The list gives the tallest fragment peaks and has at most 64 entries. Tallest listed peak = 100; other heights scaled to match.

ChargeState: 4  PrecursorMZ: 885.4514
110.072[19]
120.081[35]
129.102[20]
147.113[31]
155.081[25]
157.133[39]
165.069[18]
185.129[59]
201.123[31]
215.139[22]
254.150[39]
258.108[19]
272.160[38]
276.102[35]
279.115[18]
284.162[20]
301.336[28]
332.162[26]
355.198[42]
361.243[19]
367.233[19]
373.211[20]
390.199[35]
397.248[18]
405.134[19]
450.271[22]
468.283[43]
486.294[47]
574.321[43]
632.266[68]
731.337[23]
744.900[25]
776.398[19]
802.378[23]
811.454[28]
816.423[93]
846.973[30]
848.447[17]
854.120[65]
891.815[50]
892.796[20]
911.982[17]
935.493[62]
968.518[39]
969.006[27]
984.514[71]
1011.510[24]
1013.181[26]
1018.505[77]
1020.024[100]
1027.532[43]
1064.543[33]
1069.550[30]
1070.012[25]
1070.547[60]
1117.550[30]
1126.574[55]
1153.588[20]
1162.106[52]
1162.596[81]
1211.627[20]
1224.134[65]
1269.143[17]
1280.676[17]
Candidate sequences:
  LASLTPGFSGADVANVCNEAALIAARHLSDAINEK: 0.90
Intensity explained: 50%
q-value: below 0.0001
Protein: Mitochondrial inner membrane m-AAA protease component AFG3L2 (Afg3l2, Q8JZQ2)
Organism: Mus musculus
Observed mass: 3537.776 Da
Order not shown by the fragments: L1-A2, L4-T5, P6-A11, N18-E19, A21-D30, A31-I32, N33-E34
Interpreted peaks:
Imm-H	110.07
Imm-F	120.08
y1-H2O+	129.10
y1+	147.11
int. PG	155.08
a2+	157.13
b2+	185.13
int. SL	201.12
int. LT	215.14
b3-H2O+	254.15
b3+	272.16
b4-H2O+	367.23
int. ASLT	373.21
y3+	390.20
b5-H2O+	468.28
b5+	486.29
y5+	574.32
y15++	811.45
y16++	846.97
y18++	968.52
b11-H2O+	984.51
y19-NH3++	1011.51
y30+++	1018.51
y19++	1020.02
y20++	1069.55
b12+	1117.55
y21++	1126.57
y22-NH3++	1153.59
y22++	1162.11
y23++	1211.63
y24++	1269.14

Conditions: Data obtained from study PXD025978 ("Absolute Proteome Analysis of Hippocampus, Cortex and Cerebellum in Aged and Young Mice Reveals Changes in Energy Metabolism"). The sample was taken from Mus musculus. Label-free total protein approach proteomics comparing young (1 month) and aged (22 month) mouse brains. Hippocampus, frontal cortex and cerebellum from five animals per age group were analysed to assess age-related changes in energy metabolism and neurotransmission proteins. Recorded for this sample: strain: C57BL/10J; extract: SDS lysate, MED FASP LysC and trypsin digest. Digestion enzyme: trypsin. Instrument = Q Exactive HF; fragmentation = HCD.